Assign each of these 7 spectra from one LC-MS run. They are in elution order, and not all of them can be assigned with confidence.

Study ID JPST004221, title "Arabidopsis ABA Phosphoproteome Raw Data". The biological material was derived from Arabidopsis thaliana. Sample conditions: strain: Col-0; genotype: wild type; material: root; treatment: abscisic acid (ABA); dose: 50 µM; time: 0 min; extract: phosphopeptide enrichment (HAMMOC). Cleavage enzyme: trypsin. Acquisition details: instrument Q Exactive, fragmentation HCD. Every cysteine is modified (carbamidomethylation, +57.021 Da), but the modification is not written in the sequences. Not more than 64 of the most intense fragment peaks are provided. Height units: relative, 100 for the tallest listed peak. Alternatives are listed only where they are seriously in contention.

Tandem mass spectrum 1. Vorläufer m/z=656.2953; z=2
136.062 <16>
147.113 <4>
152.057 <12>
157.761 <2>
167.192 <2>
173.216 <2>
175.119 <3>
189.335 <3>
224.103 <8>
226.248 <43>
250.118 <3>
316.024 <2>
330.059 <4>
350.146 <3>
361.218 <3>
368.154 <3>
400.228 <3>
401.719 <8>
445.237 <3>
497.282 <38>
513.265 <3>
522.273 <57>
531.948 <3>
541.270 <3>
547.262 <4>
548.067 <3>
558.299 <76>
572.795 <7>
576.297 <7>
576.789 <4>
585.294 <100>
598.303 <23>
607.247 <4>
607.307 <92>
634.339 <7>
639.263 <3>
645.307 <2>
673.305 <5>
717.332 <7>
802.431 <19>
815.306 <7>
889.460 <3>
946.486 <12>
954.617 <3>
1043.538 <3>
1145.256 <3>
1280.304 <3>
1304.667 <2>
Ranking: {"S[Phospho]TPGSPAHPPGAR": "very strong, 98%"}
Explained peaks: y1 175.119, y4 400.228, y5 497.282, y6 634.339, y8 802.431, y8^2 401.719, y9 889.460, y9^2 445.237, y10 946.486, y11 1043.538, y11^2 522.273, y12^2 572.795, b8 815.306, y11-H2O^2 513.265, b8-H3PO4 717.332, precursor-H3PO4^2 607.307, internal-PGSPAH 547.262

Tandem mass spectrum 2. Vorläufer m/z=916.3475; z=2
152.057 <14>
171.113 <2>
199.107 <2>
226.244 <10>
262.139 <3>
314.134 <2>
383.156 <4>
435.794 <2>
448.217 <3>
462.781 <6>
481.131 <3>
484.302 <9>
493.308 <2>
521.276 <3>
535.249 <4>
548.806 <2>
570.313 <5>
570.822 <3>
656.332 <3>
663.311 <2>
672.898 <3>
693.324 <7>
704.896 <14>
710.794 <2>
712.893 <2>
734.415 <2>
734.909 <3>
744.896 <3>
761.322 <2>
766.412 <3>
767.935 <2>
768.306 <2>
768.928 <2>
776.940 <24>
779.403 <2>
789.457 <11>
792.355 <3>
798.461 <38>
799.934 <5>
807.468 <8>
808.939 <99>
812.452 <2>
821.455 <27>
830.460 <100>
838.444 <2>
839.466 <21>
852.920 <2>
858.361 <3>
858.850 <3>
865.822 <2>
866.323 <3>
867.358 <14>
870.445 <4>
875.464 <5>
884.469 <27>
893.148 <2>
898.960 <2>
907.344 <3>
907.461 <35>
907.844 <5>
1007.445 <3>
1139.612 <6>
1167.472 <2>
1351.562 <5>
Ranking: {"TPDS[Phospho]PSCSQEQSWDK": "strong, 90%"}
Explained peaks: y2 262.139, y3 448.217, y4 535.249, y5 663.311, y6 792.355, y8 1007.445, y9 1167.472, y11 1351.562, y14^2 865.822, b2 199.107, b3 314.134, b4 481.131, y12-H3PO4^2 710.794, y13-H3PO4^2 768.306, b4-H3PO4 383.156, a2 171.113, precursor-H3PO4^2 867.358, precursor-H2O^2 907.344, precursor-NH3^2 907.844, y14^2 M+1 866.323

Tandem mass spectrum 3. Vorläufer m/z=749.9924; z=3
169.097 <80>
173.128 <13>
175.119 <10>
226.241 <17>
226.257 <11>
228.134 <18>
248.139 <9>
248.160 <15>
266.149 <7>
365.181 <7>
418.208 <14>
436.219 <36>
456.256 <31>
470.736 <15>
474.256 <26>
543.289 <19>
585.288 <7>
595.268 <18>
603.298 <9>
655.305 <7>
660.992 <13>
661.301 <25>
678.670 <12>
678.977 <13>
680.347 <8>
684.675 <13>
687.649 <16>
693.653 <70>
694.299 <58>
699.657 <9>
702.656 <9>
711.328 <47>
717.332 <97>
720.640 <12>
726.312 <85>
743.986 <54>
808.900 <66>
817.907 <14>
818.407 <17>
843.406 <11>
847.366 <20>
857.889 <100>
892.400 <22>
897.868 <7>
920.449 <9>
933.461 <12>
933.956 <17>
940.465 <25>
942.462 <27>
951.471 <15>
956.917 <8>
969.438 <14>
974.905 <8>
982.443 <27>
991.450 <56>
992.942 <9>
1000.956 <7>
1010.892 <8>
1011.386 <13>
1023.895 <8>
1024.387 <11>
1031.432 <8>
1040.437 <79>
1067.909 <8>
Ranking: {"APPTS[Phospho]PPQERS[Phospho]PYHSPPSR": "very strong, 99%"}
Protein match: Putative extensin (At2g46630, Q9ZNU3)
Species: Arabidopsis thaliana
Explained peaks: y1 175.119, y4 456.256, y5 543.289, y6 680.347, y7 843.406, y8 940.465, y8^2 470.736, y14^2 857.889, y17^2 1040.437, y18^3 726.312, b2 169.097, b3 266.149, y14-H3PO4^2 808.900, y15-H3PO4^2 892.400, y17-H3PO4^2 991.450, y17-H2O^2 1031.432, b3-H2O 248.139, b5-H3PO4 436.219, precursor-H3PO4^3 717.332, precursor-H2O^3 743.986

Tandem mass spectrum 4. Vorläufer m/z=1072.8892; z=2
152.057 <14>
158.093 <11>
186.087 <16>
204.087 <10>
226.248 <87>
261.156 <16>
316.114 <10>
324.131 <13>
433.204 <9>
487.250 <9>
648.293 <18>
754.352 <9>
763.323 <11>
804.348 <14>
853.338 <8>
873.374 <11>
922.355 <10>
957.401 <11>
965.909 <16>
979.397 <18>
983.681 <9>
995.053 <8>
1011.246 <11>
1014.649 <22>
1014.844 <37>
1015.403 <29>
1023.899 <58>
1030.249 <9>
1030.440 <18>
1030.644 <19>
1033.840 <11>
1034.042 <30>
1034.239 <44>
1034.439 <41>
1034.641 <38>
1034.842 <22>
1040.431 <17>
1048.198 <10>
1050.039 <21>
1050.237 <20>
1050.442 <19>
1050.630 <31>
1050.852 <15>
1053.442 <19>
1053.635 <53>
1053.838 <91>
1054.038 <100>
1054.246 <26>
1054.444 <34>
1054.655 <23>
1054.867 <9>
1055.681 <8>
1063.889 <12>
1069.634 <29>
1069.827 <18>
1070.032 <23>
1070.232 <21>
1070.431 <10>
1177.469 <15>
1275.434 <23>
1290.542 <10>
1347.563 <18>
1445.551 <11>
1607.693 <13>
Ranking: {"NASS[Phospho]PYGLS[Phospho]ESEDSGAGDNK": "moderate, 75%", "NAS[Phospho]SPYGLS[Phospho]ESEDSGAGDNK": "very weak, 20%"}
Same sequence; the site is what is uncertain.
Explained peaks, assuming the first: y2 261.156, y4 433.204, y7 648.293, y8 763.323, y10 979.397, y12 1275.434, y14 1445.551, y16^2 853.338, b2 186.087, y12-H3PO4 1177.469, y13-H3PO4 1290.542, y14-H3PO4 1347.563, y16-H3PO4 1607.693, y16-H3PO4^2 804.348, a2 158.093, precursor-H3PO4^2 1023.899, precursor-H2O^2 1063.889

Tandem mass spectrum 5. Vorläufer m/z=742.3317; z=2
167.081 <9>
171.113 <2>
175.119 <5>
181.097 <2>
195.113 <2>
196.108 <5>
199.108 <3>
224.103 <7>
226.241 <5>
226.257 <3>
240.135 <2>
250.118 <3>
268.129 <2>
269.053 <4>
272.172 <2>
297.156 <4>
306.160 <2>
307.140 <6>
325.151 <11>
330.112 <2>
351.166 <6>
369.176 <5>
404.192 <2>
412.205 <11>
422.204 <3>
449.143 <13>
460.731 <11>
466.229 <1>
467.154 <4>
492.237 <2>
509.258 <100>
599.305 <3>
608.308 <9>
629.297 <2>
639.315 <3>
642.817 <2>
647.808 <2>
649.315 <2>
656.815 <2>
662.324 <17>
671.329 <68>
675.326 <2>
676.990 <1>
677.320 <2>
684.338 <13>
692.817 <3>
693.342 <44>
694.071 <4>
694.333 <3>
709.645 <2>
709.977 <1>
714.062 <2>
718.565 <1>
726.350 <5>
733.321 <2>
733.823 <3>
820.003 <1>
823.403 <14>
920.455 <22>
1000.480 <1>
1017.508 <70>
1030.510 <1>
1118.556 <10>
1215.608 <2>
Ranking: {"TS[Phospho]PTPPPPHWMR": "very strong, 98%"}
Explained peaks: y1 175.119, y2 306.160, y3 492.237, y4 629.297, y5 726.350, y6 823.403, y6^2 412.205, y7 920.455, y7^2 460.731, y8 1017.508, y8^2 509.258, y9 1118.556, y10 1215.608, y10^2 608.308, b2 269.053, b4 467.154, y8-NH3 1000.480, y10-H2O^2 599.305, y11-H3PO4^2 642.817, b3-H3PO4 268.129, b4-H3PO4 369.176, b4-H2O 449.143, b5-H3PO4 466.229, precursor-H3PO4^2 693.342, precursor-H2O^2 733.321, precursor-NH3^2 733.823, internal-PT-CO 171.113, internal-PT-H2O 181.097, internal-PP 195.113, internal-PT 199.108

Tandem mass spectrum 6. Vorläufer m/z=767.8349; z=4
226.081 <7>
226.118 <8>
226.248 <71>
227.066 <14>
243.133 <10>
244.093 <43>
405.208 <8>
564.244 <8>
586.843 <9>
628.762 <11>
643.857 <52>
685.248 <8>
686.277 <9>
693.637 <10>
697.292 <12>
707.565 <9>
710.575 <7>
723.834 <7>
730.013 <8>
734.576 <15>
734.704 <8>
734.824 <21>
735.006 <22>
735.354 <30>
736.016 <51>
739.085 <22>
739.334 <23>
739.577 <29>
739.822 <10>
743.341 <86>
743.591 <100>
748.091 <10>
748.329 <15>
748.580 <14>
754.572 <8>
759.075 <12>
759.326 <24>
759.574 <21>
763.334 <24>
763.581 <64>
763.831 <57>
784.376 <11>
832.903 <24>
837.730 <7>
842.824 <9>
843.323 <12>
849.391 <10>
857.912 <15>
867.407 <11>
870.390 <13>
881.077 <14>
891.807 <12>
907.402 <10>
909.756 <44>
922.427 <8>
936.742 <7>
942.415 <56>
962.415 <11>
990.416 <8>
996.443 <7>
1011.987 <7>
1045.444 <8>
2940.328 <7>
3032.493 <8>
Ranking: {"DQSECKIEHEDS[Phospho]EDDRPLSSILSGNK": "strong, 85%"}
Explained peaks: y4 405.208, y12^2 643.857, y15^2 849.391, y18^3 693.637, y22^3 870.390, y24^3 942.415, b2 244.093, b8 990.416, b9^2 564.244, b10^2 628.762, b11^2 686.277, b14^2 891.807, b16^3 685.248, y16-H3PO4^2 857.912, y17-H3PO4^2 922.427, y17-H2O^2 962.415, b2-H2O 226.081, b2-NH3 227.066, b14-H3PO4^2 842.824, precursor-H3PO4^4 743.341, precursor-H2O^4 763.334, precursor-NH3^4 763.581, precursor-H3PO4^4 M+1 743.591, precursor-NH3^4 M+1 763.831, b14-H3PO4^2 M+1 843.323

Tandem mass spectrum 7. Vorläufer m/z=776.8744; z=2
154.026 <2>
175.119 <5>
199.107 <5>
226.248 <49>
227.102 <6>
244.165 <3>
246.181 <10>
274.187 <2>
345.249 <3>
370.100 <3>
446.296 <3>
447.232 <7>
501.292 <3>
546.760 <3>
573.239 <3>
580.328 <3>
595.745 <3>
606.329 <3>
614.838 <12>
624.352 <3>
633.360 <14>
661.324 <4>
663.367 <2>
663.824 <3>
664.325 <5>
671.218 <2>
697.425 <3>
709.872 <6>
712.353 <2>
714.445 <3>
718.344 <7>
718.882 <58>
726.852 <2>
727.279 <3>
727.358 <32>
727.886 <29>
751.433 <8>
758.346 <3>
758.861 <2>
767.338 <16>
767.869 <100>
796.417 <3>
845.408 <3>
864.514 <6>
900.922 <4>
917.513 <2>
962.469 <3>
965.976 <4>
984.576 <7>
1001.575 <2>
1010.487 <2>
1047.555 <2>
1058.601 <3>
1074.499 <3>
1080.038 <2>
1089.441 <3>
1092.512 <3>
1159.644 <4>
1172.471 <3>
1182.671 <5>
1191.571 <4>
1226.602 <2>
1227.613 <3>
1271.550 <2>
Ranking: {"EPS[Phospho]TGHLSFATVVK": "very strong, 99%"}
Explained peaks: y2 246.181, y3 345.249, y4 446.296, y7 751.433, y8 864.514, y9 1001.575, y9^2 501.292, y10 1058.601, y11 1159.644, y11^2 580.328, y12^2 663.824, y13^2 712.353, b2 227.102, y12-H3PO4^2 614.838, y13-H3PO4^2 663.367, b6-H2O 671.218, b10-H2O 1089.441, b11-H2O^2 595.745, a2 199.107, precursor-H3PO4^2 727.886, precursor-H2O^2 767.869, y12^2 M+1 664.325